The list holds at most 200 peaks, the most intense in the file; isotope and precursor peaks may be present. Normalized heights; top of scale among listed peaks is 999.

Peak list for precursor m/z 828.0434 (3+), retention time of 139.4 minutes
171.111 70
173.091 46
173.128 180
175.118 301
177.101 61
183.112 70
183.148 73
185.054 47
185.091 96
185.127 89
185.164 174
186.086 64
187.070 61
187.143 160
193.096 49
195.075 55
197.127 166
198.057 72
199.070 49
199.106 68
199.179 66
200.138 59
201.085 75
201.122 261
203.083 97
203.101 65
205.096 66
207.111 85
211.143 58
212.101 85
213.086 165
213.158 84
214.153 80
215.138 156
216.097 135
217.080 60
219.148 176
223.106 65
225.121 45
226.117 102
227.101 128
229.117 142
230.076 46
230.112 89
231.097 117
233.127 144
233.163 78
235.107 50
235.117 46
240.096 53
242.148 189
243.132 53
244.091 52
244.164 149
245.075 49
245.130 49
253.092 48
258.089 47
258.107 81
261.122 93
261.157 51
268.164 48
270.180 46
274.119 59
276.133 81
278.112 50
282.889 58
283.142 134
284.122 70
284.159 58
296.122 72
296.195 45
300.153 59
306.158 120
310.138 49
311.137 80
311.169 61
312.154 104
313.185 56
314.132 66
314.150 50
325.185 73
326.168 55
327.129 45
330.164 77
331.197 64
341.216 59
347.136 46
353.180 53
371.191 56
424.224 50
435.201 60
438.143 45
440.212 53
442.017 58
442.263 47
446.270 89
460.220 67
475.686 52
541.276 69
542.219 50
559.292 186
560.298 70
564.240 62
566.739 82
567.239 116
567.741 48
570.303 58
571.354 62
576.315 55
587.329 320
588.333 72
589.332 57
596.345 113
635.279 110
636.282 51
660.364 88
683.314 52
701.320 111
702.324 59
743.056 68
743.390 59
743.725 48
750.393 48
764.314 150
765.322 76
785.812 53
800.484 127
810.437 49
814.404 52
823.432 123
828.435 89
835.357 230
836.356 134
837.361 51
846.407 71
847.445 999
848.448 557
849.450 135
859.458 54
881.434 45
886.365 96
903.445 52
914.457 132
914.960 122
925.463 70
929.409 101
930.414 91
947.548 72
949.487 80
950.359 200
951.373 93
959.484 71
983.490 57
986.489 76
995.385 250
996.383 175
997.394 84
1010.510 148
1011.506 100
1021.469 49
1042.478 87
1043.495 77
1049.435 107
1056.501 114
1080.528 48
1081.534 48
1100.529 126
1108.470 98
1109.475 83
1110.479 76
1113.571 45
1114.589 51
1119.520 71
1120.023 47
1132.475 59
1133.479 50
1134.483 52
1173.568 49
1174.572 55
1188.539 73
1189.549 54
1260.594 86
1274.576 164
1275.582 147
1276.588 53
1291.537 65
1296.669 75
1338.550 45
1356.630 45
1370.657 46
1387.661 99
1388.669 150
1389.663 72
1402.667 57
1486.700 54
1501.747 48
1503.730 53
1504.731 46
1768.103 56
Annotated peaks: y(1) 175.118 | y(5) 587.329 | y(6) 750.393 | y(7) 847.445 | y(7)^2 424.224 | y(8) 1010.510 | y(9) 1173.568 | y(10) 1260.594 | y(12) 1486.700 | b(3) 216.097 | b(4) 347.136 | b(5) 460.220 | b(6) 559.292 | y(5)-NH3 570.303 | b(6)-H2O 541.276 | b(12)-H2O 1291.537 | internal-PES-H2O 296.122 | internal-PES 314.132 | internal-YNC(cam) 438.143 | b(6) iso1 560.298 | y(5) iso1 588.333 | y(5) iso2 589.332 | y(7) iso1 848.448 | y(7) iso2 849.450 | y(8) iso1 1011.506 | y(9) iso1 1174.572
Likeliest peptide: AGSMLVYNC(cam)PESYYPYPAMIR, probability 0.90
Mods: carbamidomethylation on C9
Precursor error: -3.4 ppm
Explained intensity: 22%
Backbone bonds with an ion: 12 of 20
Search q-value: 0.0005
From protein: C3/C5 convertase (LOC115594248, A0A671VFB9)
Location: 47-67
Observed mass: 2481.108 Da

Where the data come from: Source organism: Sparus aurata. Enzymatic digestion was performed using trypsin. Recorded on Q Exactive.